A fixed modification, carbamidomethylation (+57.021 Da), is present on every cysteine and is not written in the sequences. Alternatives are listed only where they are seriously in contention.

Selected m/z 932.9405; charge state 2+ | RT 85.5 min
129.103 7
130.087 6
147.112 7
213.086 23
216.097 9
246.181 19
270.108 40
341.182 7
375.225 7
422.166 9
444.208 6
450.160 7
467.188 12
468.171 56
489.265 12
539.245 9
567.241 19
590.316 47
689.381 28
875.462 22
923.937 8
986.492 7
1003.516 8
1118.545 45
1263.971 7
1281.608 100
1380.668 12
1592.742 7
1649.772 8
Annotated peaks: y1+ = 147.112, y2+ = 246.181, y3+ = 375.225, y4+ = 489.265, y5+ = 590.316, y6+ = 689.381, y7+ = 875.462, y8+ = 1003.516, y9+ = 1118.545, y10+ = 1281.608, y11+ = 1380.668, y13+ = 1592.742, y14+ = 1649.772, b2+ = 216.097, y1-H2O+ = 129.103, y1-NH3+ = 130.087, y8-NH3+ = 986.492, b5-H2O+ = 467.188, b5-NH3+ = 468.171, b6-NH3+ = 567.241, precursor-H2O++ = 923.937, PD internal = 213.086, GPD internal = 270.108, VTNE internal = 444.208
Candidate: QSGPDVYDQWVTNEVK (99%)
PTMs: none
Elemental formula: C82H121N21O29
Monoisotopic mass: 1863.8639 Da
Precursor error: +1.4 ppm
Explained intensity: 93%
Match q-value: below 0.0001
Measured neutral mass: 1863.866 Da
Residues whose order the peaks leave open: Q1-S2, P4-D5

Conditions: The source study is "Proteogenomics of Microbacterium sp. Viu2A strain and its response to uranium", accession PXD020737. The analysed material came from Microbacterium sp. Sample conditions: strain: Viu2A. The peptides result from digestion with trypsin. The measurements were made on Q Exactive HF.